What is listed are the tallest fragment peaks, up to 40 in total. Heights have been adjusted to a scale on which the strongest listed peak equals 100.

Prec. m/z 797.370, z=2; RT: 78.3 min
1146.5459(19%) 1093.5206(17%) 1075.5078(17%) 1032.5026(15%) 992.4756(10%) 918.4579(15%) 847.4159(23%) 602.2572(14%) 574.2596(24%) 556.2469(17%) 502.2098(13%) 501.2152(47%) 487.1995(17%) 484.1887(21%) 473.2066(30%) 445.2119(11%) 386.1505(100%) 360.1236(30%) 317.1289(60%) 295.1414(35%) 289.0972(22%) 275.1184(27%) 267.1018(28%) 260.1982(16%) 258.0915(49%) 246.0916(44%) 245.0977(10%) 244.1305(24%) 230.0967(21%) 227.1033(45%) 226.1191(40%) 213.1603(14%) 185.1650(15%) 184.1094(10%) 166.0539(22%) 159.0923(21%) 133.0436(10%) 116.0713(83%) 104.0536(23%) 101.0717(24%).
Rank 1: VLGSYPM(ox)DITPC(cam)QP [good, 90%]
Elemental formula: C69H108N16O23S2 | Intensity explained: 56% | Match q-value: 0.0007 | Order taken from the database: V1-L2, G3-I9, P11-C12
Peak assignments: imm. Q 101.07, imm. M 104.05, y1 116.07, imm. C(cam) 133.04, a2 185.17, b2 213.16, y2-H2O 226.12, y2-NH3 227.10, y2 244.13, internal PM(ox)D 360.12, y3-H2O 386.15, internal PM(ox)DI 473.21, y4-NH3 484.19, internal TPC(cam)Q 487.20, y4 501.22, internal PM(ox)DIT 574.26, y5 602.26, b9 992.48, b10-H2O 1075.51, b10 1093.52
Another precursor seems to contribute: MNAMNNASENAADLK [z=2] - b2 246.09, y2 260.20, b3 317.13, y8 847.42, y9 918.46, y10 1032.50, y11 1146.55

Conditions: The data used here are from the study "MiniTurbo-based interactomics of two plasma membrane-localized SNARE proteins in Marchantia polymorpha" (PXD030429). The sample under study is from Marchantia polymorpha. Digestion was done with trypsin. Which instrument and fragmentation? Q Exactive and HCD.